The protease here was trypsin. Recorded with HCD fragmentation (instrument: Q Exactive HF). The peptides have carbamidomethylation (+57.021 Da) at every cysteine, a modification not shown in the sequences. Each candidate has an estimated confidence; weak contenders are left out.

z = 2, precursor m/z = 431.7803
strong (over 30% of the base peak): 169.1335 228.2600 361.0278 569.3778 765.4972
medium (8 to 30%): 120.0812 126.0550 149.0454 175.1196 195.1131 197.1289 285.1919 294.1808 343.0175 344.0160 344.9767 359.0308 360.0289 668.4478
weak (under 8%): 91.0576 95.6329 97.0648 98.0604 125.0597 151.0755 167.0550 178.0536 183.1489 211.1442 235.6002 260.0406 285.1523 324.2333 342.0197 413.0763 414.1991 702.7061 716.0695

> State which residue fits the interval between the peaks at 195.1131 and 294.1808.
Observed 99.0677, residue mass 99.0684, matched to valine (V).

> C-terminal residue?
Arginine (R)

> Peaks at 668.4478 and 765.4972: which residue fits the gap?
The step is 97.0494; proline (P) has residue mass 97.0528 and matches it.

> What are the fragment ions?
175.1196: y(1), 569.3778: y(5), 285.1919: y(5)++, 668.4478: y(6), 765.4972: y(7), 195.1131: b(2), 294.1808: b(3), 169.1335: internal-PV-CO, 183.1489: internal-PL-CO, 197.1289: internal-PV, 211.1442: internal-PL

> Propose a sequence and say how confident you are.
PPVPLIAR, probable

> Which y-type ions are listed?
y1, y5, y6 and y7.

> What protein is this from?
Cytochrome P450 4g15-like isoform X1 (LOC112452401, A0A6J1PFR5, Temnothorax curvispinosus), residues 432 to 439 (other genes whose proteins hold it: 2).